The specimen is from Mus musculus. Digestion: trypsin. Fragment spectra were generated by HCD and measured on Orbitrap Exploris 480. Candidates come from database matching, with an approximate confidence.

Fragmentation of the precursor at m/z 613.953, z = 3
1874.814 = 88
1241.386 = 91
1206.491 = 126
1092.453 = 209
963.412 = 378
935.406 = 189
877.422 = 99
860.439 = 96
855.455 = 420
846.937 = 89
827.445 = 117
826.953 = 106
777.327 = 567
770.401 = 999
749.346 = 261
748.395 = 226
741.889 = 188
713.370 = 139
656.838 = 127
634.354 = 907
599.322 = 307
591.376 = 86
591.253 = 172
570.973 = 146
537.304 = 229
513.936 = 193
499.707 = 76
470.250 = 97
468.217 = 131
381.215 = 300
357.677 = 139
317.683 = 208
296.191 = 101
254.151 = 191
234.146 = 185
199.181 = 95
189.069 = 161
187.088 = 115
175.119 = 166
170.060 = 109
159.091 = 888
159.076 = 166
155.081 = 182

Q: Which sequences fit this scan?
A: DGDRFWWENPGVFSK 99%

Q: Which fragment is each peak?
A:
m/z 155.081: int(PG)
m/z 159.091: Imm-W
m/z 234.146: y2
m/z 254.151: int(PGV)
m/z 317.683: y6²⁺
m/z 381.215: y3
m/z 537.304: y5
m/z 591.253: b5
m/z 634.354: y6
m/z 748.395: y7
m/z 777.327: b6
m/z 963.412: b7
m/z 1092.453: b8
m/z 1206.491: b9

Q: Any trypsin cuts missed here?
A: Yes, 1: after R4.

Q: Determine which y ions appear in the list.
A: y2, y3, y5, y6 and y7.

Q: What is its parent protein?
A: Myeloperoxidase (Mpo, P11247), residues 648 to 662.

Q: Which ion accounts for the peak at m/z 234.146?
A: You are looking at y2 at m/z 234.146, which corresponds to the last 2 residues (SK), charge 1+.